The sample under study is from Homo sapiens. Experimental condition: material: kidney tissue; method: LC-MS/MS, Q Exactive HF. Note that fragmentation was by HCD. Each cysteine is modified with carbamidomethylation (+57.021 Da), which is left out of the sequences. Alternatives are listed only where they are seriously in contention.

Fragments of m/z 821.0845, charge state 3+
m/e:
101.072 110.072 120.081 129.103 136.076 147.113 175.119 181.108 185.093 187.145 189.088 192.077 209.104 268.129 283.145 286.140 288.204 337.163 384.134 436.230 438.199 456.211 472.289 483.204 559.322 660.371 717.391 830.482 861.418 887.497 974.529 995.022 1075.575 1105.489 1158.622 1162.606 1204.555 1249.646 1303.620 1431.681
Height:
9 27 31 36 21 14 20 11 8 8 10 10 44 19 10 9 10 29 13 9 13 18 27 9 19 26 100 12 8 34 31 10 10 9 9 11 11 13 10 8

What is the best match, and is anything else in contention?
TSPSTPSSLGPSLSSTSGIGTSPSLR
Confidence: near certain

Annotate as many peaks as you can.
y1 +R (175.119), y2 +L (288.204), y4 +PS (472.289), y5 +S (559.322), y6 +T (660.371), y7 +G (717.391), y8 +I (830.482), y9 +G (887.497), y10 +S (974.529), y11 +T (1075.575), y12 +S (1162.606), y13 +S (1249.646), b2 +TS (189.088), b3 +P (286.140), b3-H2O (268.129), b5-H2O (456.211), int(SP) (185.093)